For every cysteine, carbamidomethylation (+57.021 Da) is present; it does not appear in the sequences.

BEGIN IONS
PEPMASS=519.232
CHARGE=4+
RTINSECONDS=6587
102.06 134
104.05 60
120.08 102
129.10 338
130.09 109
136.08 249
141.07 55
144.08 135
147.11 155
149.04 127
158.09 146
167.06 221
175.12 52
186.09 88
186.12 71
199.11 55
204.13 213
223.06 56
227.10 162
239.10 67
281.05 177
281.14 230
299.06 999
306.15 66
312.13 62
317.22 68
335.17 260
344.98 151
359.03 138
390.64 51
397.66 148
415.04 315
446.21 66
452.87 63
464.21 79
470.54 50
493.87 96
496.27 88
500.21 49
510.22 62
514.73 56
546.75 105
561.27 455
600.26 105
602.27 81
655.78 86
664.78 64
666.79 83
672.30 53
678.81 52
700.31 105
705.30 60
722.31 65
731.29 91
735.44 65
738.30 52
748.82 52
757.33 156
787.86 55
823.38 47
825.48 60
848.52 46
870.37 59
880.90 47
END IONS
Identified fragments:
* 147.11 = y1
* 204.13 = y2
* 335.17 = y3
* 464.21 = y4
* 561.27 = y5
* 281.14 = y5++
* 787.86 = y13++
* 823.38 = y14++
* 186.09 = b2
* 500.21 = b5
* 546.75 = b10++
* 757.33 = b13++
* 870.37 = b15++
* 129.10 = y1-H2O
* 130.09 = y1-NH3
* 186.12 = y2-H2O
* 446.21 = y4-H2O
* 672.30 = y6-H2O
* 722.31 = y12-H2O++
* 602.27 = b11-H2O++
* 748.82 = b13-NH3++
* 158.09 = a2
* 514.73 = p-H2O++++
* 102.06 = imm(E)
* 104.05 = imm(M)
* 136.08 = imm(Y)
Candidates:
#1 NAENAIEALKEYEPEMGK, carrying a calcium ion in place of two protons (+37.947 Da) at an undetermined site - high, 90%
Observed mass: 2072.899 Da

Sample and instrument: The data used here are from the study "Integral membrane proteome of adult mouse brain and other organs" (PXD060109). The sample was obtained from Mus musculus. Sample details: genotype: wild type; material: skeletal muscle; extract: integral membrane fraction (carbonate-extracted); time: adult. Proteins were digested with trypsin.